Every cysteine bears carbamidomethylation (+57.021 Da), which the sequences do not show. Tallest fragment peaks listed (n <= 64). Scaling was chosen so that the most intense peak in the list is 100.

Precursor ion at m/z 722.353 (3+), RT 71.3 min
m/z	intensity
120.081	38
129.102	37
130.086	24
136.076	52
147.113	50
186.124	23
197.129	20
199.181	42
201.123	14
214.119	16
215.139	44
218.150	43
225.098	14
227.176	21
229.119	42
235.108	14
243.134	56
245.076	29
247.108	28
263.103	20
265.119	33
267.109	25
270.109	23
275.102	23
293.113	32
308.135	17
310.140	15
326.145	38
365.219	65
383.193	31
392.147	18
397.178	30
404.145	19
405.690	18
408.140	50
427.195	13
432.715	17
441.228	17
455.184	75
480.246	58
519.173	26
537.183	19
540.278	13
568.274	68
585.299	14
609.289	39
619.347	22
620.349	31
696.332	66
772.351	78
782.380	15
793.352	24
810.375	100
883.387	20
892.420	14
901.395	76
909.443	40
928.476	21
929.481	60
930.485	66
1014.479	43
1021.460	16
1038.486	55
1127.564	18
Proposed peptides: {"TSHELQNVELIEYEDFAK": 0.99}
Calculated monoisotopic mass: 2164.0324 Da
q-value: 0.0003
Protein match: Pyruvate-ferredoxin oxidoreductase (TDE_2198, Q73KL9)
Protein positions: 176-193
Organism: Treponema denticola
Observed mass: 2164.037 Da
Fragment assignments:
120.081	38	Imm-F
129.102	37	y1-H2O
130.086	24	y1-NH3
136.076	52	Imm-Y
147.113	50	y1
186.124	23	int NV-CO
197.129	20	n/a
199.181	42	int LI-CO
201.123	14	y2-NH3
214.119	16	int NV
215.139	44	int EL-CO
218.150	43	y2
225.098	14	int SH
227.176	21	int LI
229.119	42	int VE
235.108	14	int DF-CO
243.134	56	int EL
245.076	29	int ED
247.108	28	n/a
263.103	20	int DF
265.119	33	int EY-CO
267.109	25	int HE
270.109	23	n/a
275.102	23	int EY-H2O
293.113	32	int EY
308.135	17	b3-H2O
310.140	15	n/a
326.145	38	b3
365.219	65	y3
383.193	31	n/a
392.147	18	int EDF
397.178	30	b7-NH3++
404.145	19	n/a
405.690	18	b7++
408.140	50	int YED
427.195	13	a4
432.715	17	n/a
441.228	17	n/a
455.184	75	b4
480.246	58	y4
519.173	26	n/a
537.183	19	int EYED
540.278	13	a5
568.274	68	b5
585.299	14	n/a
609.289	39	y5
619.347	22	n/a
620.349	31	n/a
696.332	66	b6
772.351	78	y6
782.380	15	a7
793.352	24	b7-NH3
810.375	100	b7
883.387	20	y7-H2O
892.420	14	b8-NH3
901.395	76	y7
909.443	40	b8
928.476	21	n/a
929.481	60	n/a
930.485	66	n/a
1014.479	43	y8
1021.460	16	b9-NH3
1038.486	55	b9
1127.564	18	y9

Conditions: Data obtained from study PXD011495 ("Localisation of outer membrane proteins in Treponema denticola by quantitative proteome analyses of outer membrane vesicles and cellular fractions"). Biological source: Treponema denticola ATCC 35405. Conditions of this sample: strain: ATCC 35405. Protein cleavage by trypsin. The instrument was Q Exactive, and the fragmentation method was HCD.